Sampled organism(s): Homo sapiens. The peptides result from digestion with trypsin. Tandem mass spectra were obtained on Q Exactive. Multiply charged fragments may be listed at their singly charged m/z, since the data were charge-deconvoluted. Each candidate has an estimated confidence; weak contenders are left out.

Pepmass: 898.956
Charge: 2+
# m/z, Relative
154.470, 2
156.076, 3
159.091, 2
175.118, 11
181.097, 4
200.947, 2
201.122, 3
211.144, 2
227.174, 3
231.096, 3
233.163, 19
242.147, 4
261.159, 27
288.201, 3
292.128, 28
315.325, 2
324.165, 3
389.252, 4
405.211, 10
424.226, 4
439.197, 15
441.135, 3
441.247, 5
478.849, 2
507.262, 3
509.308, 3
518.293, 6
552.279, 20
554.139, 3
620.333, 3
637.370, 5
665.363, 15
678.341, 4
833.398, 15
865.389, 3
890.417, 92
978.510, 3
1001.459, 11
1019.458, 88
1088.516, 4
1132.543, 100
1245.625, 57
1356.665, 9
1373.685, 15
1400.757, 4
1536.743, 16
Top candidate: IFYQLLEGGEEETLR [confident, 99%]
Chemical formula: C81H125N19O27
Theoretical neutral mass: 1795.8992 Da
Cleavages seen: 11 of 14
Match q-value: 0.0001
From protein: Unconventional myosin-Ic (MYO1C, O00159)
Protein positions: 239-253
Protein's organism: Homo sapiens
Measured neutral mass: 1795.897 Da
Peptide ends: one end was not made by the enzyme
Order not shown by the fragments: I1-F2, G9-E11
Identified fragments: 175.12 is y1, 288.20 is y2, 389.25 is y3, 518.29 is y4, 833.40 is y7, 890.42 is y8, 1019.46 is y9, 1132.54 is y10, 1245.63 is y11, 1373.69 is y12, 1536.74 is y13, 261.16 is b2, 424.23 is b3, 552.28 is b4, 665.36 is b5, 1001.46 is y9-H2O, 1356.67 is y12-NH3, 678.34 is y12-H2O++, 233.16 is a2, 637.37 is a5, 227.17 is internal LL, 231.10 is internal ET, 242.15 is internal QL, 292.13 is internal YQ, 405.21 is internal YQL, 439.20 is internal FYQ